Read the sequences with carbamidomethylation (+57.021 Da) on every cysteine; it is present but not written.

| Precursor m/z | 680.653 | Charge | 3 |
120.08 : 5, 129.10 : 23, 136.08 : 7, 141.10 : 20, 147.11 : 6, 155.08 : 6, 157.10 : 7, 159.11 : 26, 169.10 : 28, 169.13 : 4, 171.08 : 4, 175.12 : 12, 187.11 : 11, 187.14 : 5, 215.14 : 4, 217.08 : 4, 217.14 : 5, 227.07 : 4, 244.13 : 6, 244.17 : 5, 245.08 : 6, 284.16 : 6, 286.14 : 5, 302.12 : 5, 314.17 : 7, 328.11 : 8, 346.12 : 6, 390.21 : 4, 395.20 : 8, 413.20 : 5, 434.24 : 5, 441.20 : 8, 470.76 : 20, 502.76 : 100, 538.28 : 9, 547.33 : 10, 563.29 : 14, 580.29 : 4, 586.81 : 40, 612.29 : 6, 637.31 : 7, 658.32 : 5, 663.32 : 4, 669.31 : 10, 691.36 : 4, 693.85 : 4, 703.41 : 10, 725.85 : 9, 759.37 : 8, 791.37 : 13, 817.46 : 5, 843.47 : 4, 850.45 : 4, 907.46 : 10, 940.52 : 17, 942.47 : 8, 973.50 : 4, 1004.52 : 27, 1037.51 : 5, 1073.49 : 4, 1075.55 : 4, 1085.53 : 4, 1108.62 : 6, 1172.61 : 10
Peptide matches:
* EDTIMLNGEGSKDM(+15.99)ISQR, probability 0.90
Modified residues: oxidation on M14
Chemical formula: C81H138N24O33S2
Bonds covered: 9 of 17
Matched peaks: 791.37 -> y14^2, 175.12 -> y1, 669.31 -> y12^2, 725.85 -> y13^2, 759.37 -> y14-CH4SO^2, 441.20 -> b4-H2O, 328.11 -> b3-H2O, 637.31 -> y12-CH4SO^2, 612.29 -> y11^2, 245.08 -> b2, 346.12 -> b3, 1037.51 -> y9, 693.85 -> y13-CH4SO^2, 227.07 -> b2-H2O, 580.29 -> y11-CH4SO^2, 390.21 -> y3, 973.50 -> y9-CH4SO, 217.08 -> a2

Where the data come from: The sample under study is from Sporothrix sp. Proteins were subjected to digestion with trypsin. Mass spectrometer Orbitrap Exploris 480, fragmentation HCD.